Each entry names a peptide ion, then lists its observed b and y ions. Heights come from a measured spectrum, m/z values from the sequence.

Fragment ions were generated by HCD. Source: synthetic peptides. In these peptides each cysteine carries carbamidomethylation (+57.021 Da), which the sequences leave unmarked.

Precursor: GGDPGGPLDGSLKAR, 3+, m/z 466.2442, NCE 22
115.050[5][b2] 230.077[20][b3] 316.198[7][y6^2] 327.130[2][b4] 478.780[7][y9^2] 507.291[12][y10^2] 535.801[34][y11^2] 584.328[100][y12^2] 641.841[5][y13^2]

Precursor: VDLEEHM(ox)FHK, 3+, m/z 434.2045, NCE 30
147.113[29][y1] 215.103[27][b2] 284.172[17][y2] 328.187[2][b3] 422.692[15][y6^2] 431.240[14][y3] 487.213[30][y7^2] 543.755[55][y8^2] 578.276[19][y4] 601.269[100][y9^2]
715.334[23][y5] 844.377[22][y6] 973.420[19][y7]

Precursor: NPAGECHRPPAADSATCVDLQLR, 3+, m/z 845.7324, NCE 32
175.119[18][y1] 212.103[44][b2] 283.140[15][b3] 340.162[8][b4] 416.262[5][y3] 452.239[5][y7^2] 469.204[8][b5] 529.346[41][y4] 644.373[18][y5] 687.304[13][b13^2]
730.820[5][b14^2] 743.441[13][y6] 766.339[8][b15^2] 807.401[36][y15^2] 885.452[21][y16^2] 903.472[21][y7] 922.395[13][b8] 953.981[23][y17^2] 1003.926[10][b19^2] 1004.519[23][y8]
1033.997[31][y18^2] 1075.556[8][y9] 1098.518[13][y19^2] 1127.029[100][y20^2] 1162.547[64][y21^2] 1277.615[10][y11] 1348.653[5][y12] 1613.795[10][y15]

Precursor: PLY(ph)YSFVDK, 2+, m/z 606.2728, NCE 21
147.113[28][y1] 211.144[42][b2] 262.140[50][y2] 361.208[13][y3] 454.174[33][b3] 508.277[3][y4] 557.746[24][y8^2] 595.309[14][y5] 617.237[17][b4] 704.269[4][b5]
758.372[21][y6] 851.338[20][b6] 950.406[28][b7] 1001.402[100][y7] 1065.433[44][b8] 1114.486[26][y8]

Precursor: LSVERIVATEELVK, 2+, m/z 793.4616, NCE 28
147.113[76][y1] 201.123[4][b2] 246.181[69][y2] 359.265[30][y3] 485.290[3][b9^2] 488.308[24][y4] 549.811[16][b10^2] 579.348[22][y10^2] 585.336[10][b5] 614.333[100][b11^2]
617.350[7][y5] 670.875[31][b12^2] 693.404[4][y12^2] 698.420[6][b6] 718.398[11][y6] 720.409[5][b13^2] 736.920[4][y13^2] 789.435[19][y7] 797.488[32][b7] 868.525[21][b8]
888.504[6][y8] 969.573[11][b9] 1001.588[7][y9] 1098.615[26][b10] 1227.658[82][b11] 1340.742[70][b12] 1439.810[60][b13]